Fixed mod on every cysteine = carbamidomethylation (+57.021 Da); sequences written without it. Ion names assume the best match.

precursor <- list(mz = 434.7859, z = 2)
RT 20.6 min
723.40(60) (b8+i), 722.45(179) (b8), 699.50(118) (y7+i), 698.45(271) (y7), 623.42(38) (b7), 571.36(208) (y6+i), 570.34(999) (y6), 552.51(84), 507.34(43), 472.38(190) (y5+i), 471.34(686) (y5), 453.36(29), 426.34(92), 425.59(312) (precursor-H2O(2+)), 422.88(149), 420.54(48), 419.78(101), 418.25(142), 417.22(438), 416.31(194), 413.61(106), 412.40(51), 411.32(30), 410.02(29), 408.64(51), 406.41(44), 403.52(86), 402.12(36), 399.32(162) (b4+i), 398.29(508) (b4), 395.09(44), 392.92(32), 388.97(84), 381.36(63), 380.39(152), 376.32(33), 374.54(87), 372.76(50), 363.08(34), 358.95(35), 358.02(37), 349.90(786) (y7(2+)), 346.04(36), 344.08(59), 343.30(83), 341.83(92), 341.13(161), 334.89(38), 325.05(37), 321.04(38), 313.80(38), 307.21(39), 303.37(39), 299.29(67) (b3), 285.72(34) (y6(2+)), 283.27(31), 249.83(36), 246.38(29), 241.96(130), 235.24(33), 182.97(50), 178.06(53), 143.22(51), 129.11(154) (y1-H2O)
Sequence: GLKVPAGVK
Estimated confidence: high, 99%
Modified residues: none
Error: +3.5 ppm
Share of listed intensity explained: 58%
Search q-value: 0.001
Neutral mass: 867.557 Da

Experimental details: The sample analysed here came from Trypanosoma brucei. Recorded for this sample: material: cell lysate; treatment: affinity pull-down with TbUMSBP2 bait; extract: high-salt eluate, SDS-PAGE gel band, tryptic digest. Digested with trypsin. Spectra from LTQ Orbitrap, fragmentation method CID. The fragment scans are low resolution (about ±0.5 m/z).